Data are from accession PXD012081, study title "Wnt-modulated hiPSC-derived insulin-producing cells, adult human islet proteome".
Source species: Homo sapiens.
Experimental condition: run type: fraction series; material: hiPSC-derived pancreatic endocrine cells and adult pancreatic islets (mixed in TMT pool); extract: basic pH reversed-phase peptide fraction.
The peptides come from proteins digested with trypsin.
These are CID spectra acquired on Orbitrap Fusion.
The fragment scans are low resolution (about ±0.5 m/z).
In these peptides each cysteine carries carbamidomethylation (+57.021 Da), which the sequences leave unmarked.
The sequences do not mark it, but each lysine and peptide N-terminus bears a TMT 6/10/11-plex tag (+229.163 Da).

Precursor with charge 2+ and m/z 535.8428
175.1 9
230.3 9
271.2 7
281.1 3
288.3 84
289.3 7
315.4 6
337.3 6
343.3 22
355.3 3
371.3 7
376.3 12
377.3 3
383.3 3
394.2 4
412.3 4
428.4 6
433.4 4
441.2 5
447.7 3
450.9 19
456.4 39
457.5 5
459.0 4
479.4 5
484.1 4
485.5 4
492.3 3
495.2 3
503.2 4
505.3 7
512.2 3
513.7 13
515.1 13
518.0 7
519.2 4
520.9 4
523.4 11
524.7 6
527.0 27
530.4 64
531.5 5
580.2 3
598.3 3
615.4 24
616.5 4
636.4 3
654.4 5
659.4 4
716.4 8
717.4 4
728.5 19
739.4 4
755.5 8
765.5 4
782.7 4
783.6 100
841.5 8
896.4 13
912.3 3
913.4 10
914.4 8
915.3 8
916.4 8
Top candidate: LIPTELR
ID confidence: favoured
Alternatives: IIPTEIR [outside chance]
Mass alone cannot separate the I and L versions.
Peak annotations (best match): 175.1: y1, 288.3: y2, 615.4: y5, 728.5: y6, 343.3: b1, 456.4: b2, 654.4: b4, 783.6: b5, 271.2: y2-NH3, 636.4: b4-H2O, 765.5: b5-H2O, 315.4: a1, 428.4: a2, 527.0: precursor-H2O^2, 457.5: b2 iso1, 616.5: y5 iso1